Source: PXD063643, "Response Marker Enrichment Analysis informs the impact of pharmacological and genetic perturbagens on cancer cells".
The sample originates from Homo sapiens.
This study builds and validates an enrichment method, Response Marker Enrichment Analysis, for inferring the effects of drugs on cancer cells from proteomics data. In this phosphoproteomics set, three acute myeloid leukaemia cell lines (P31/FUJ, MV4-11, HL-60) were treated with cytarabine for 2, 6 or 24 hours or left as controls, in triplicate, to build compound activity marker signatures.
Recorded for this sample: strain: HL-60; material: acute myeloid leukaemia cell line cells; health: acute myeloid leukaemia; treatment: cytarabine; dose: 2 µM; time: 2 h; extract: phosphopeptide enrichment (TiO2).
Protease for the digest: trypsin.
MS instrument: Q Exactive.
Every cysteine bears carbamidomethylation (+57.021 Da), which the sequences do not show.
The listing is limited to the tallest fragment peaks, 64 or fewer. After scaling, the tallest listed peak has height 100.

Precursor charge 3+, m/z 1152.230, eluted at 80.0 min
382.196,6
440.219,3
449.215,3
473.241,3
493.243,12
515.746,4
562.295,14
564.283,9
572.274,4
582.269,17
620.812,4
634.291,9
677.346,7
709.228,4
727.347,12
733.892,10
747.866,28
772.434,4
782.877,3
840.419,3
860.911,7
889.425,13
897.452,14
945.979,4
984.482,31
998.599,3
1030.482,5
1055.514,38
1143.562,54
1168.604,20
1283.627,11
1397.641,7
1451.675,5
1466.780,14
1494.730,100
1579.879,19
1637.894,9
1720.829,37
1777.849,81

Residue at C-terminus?
Lysine, K.

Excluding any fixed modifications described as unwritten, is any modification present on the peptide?
Yes, it is modified: phosphorylation on S10.

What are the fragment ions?
493.243: y4, 564.283: y5 +A, 727.347: y6 +Y, 840.419: y7 +L, 897.452: y8 +G, 984.482: y9 +S, 1055.514: y10 +A, 1168.604: y11 +L, 1283.627: y12 +D, 1494.730: y14 +PN, 747.866: y14(2+), 1720.829: y16 +PE, 860.911: y16(2+), 1777.849: y17 +G, 889.425: y17(2+), 945.979: y18(2+) +L, 382.196: b3 +MHL, 582.269: b5 +AE, 1451.675: b13, 782.877: b14(2+) +L, 440.219: y8-H2O(2+), 1030.482: b10-H3PO4, 515.746: b10-H3PO4(2+), 1143.562: b11-H3PO4, 572.274: b11-H3PO4(2+), 620.812: b12-H3PO4(2+), 677.346: b13-H3PO4(2+), 1466.780: b14-H3PO4, 733.892: b14-H3PO4(2+), 1579.879: b15-H3PO4

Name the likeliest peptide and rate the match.
MHLAEPGPQS(+79.97)LPLLLGPEPNDLASGLYASVCK (99%)

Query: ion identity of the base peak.
The peak at m/z 1494.730 belongs to y14, i.e. the last 14 residues (PNDLASGLYASVCK), charge 1+.

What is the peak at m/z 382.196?
The ion b3 gives the peak at m/z 382.196; it corresponds to the first 3 residues (MHL), charge 1+.